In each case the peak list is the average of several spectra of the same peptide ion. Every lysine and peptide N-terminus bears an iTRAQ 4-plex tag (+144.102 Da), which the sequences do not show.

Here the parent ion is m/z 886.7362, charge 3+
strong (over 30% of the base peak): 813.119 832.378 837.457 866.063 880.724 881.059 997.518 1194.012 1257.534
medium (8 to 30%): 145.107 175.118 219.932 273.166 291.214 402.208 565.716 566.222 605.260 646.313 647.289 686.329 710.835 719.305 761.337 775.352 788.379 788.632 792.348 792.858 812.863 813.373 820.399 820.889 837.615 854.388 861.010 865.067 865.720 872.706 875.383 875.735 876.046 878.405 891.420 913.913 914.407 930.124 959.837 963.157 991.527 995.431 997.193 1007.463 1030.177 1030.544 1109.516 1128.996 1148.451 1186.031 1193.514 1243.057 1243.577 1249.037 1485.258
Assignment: QEMENNEKEENYINSNNDR
Confidence in the match: 99%
Next best: none found
Modifications: only the fixed ones
Chemical formula: C101[13C]6H168N32[15N]2O43S
Calculated mass: 2657.1867 Da
Share of listed intensity explained: 36%
Bonds covered: 11 of 18
Identified fragments:
- intact tag, 145.107
- y1, 175.118
- b1, 273.166
- b2, 402.208
- y5, 605.260
- b8++, 646.313
- b9++, 710.835
- y6, 719.305
- b10++, 775.352
- y12++, 820.399
- y12++ isotope, 820.889
- y7, 832.378
- precursor-H2O+++, 880.724
- precursor-NH3+++, 881.059
- b12++, 913.913
- y8, 995.431
- y9, 1109.516
- y17++, 1128.996
- y18++, 1193.514
- y18++ isotope, 1194.012

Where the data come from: Sample: Plasmodium falciparum. Fragmentation: HCD.